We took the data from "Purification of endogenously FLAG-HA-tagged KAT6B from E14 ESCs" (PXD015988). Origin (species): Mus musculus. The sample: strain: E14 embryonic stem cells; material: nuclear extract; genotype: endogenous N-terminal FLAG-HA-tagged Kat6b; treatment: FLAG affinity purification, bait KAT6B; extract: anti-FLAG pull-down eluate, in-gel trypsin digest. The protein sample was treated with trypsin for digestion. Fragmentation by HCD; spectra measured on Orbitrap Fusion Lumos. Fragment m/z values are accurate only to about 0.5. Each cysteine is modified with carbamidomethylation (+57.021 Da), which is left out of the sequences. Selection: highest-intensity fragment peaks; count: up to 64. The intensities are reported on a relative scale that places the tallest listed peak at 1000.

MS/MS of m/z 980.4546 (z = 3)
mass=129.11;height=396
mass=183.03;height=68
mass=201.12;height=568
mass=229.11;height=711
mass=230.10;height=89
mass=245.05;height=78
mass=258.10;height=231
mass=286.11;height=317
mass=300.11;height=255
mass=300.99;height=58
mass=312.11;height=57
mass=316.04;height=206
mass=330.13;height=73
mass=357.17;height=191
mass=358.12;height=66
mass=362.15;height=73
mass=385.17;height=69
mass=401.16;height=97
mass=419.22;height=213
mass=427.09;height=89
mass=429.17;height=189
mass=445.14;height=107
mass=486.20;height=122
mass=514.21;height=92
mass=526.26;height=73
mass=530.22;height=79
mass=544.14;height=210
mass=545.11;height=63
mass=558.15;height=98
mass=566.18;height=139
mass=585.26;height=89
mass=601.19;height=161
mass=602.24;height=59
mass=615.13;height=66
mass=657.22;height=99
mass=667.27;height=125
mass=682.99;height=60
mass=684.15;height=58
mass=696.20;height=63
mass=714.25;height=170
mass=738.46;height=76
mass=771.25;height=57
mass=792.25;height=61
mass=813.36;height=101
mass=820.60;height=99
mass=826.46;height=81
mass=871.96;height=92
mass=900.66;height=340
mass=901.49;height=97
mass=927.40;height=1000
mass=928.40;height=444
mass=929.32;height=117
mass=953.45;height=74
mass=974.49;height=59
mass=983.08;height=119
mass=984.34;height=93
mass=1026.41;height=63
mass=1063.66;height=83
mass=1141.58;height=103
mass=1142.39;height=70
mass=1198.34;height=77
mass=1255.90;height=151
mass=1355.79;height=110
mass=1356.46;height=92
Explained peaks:
y8^2+	445.14
y16^2+	900.66
y16^3+	601.19
y22^2+	1255.90
y24^2+	1356.46
b2	229.11
b3	300.11
b4	429.17
b5	544.14
b6	657.22
b7	714.25
b8	813.36
b18^2+	1026.41
y2-H2O	258.10
y3-NH3	316.04
y14-H2O^2+	738.46
b5-H2O	526.26
b7-H2O	696.20
a2	201.12
a4	401.16
b5 isotope	545.11
Assignment: VEAEDLGVYYCFQGSHVPYTFGSGTR
Certainty: 0.85
Elemental formula: C132H187N33O42S
Calculated mass: 2938.3232 Da
Matched intensity: 42%
Cleavages seen: 9 of 25
Protein's organism: Mus musculus
Order taken from the database: V1-E2, C11-P18, Y19-R26